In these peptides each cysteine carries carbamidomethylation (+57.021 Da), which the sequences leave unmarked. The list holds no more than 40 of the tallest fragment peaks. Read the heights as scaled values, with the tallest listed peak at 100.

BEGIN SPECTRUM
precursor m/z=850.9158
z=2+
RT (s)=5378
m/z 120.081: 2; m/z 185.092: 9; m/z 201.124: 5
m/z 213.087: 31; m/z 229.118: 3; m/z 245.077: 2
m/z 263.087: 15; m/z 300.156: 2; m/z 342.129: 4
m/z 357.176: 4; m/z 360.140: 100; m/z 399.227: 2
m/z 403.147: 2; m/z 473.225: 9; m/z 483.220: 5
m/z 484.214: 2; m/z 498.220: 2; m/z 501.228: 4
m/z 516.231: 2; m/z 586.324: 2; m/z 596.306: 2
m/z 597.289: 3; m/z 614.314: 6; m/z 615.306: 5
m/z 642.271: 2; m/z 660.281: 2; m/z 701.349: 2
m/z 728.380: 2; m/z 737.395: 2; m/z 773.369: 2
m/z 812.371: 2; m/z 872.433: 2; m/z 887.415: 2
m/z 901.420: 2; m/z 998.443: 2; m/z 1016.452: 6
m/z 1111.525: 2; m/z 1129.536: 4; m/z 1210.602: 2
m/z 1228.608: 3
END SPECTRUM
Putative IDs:
1. DIQSGISEGEIVIPDE	99%
PTMs: none
Chemical formula: C72H117N17O30
Explained intensity: 89%
Protein match: 60S ribosomal protein L12 (Esi_0194_0014, D7FPM0)
Protein positions: 150-165
Taxon: Ectocarpus siliculosus
Labelled peaks:
- y3, 360.140
- int PD, 213.087
- y2, 263.087
- y4, 473.225
- int PD-CO, 185.092
- b6, 614.314
- b10, 1016.452
- b5-H2O, 483.220
- a2, 201.124
- b5, 501.228
- b3, 357.176
- b11, 1129.536
- y3-H2O, 342.129
- b2, 229.118
- b12, 1228.608
- b6-NH3, 597.289
- int GEIV, 399.227
- b10-H2O, 998.443
- int GEI, 300.156
- b12-H2O, 1210.602
- y2-H2O, 245.077
- b11-H2O, 1111.525
- b8-H2O, 812.371
- b7, 701.349
- int SEGE, 403.147
- b9, 887.415
- b6-H2O, 596.306

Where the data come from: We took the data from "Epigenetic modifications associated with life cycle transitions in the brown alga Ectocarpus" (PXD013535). The specimen is from Ectocarpus siliculosus. Sample details: strain: Ec32; material: histones from isolated nuclei; extract: acid-extracted histones, SDS-PAGE gel band, protease digest. enzyme=trypsin. Precursors were fragmented using HCD; instrument: Q Exactive HF-X.